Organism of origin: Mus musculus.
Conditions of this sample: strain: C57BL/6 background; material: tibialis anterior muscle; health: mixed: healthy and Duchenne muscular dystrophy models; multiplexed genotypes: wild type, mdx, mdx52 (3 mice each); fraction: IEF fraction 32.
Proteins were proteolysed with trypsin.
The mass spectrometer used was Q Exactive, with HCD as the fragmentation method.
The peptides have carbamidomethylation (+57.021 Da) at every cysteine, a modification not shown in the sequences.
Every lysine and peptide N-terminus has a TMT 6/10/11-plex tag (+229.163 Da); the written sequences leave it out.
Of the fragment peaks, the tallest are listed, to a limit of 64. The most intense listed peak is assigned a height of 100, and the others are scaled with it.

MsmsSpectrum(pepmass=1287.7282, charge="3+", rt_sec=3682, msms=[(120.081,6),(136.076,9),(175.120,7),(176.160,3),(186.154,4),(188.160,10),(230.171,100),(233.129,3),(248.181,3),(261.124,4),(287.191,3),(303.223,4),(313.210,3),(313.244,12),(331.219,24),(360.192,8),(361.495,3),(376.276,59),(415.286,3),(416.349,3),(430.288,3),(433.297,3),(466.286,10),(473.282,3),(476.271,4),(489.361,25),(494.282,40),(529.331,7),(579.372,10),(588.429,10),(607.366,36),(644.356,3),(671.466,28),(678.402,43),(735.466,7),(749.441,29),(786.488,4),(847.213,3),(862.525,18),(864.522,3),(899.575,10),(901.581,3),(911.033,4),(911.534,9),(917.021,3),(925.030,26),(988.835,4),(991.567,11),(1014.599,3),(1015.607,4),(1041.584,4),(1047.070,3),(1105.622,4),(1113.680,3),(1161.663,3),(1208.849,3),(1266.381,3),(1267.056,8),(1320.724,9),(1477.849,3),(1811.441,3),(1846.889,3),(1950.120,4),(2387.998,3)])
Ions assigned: 376.276 y1 +K | 489.361 y2 +L | 588.429 y3 +V | 735.466 y4 +M(+15.99) | 331.219 b1 +T | 494.282 b2 +Y | 607.366 b3 +L | 678.402 b4 +A | 749.441 b5 +A | 862.525 b6 +L | 991.567 b7 +E | 1320.724 b10 +TLD | 925.030 b13^2+ +NGK | 671.466 y4-CH4SO | 786.488 y5-CH4SO | 899.575 y6-CH4SO | 473.282 y6-H2O^2+ | 1014.599 y7-CH4SO | 1113.680 y8-CH4SO | 476.271 b2-H2O | 303.223 a1 | 466.286 a2 | 579.372 a3 | 233.129 internal PY-CO | 261.124 internal PY | 360.192 internal PYV | 415.286 internal GK | 529.331 internal NGK | 644.356 internal DNGK | 136.076 imm(Y) | 230.171 whole tag | 1015.607 y7-CH4SO isotope
What it could be:
#1 TYLAALETLDNGKPYVISYLVDLDM(+15.99)VLK: 0.90
Chemical formula: C170[13C]12H293N34[15N]3O51S | Theoretical neutral mass: 3860.1506 Da | Precursor error: +3.2 ppm | Share of listed intensity explained: 81% | From protein: Aldehyde dehydrogenase, mitochondrial (Aldh2, P47738) | Protein's organism: Mus musculus | Measured neutral mass: 3860.163 Da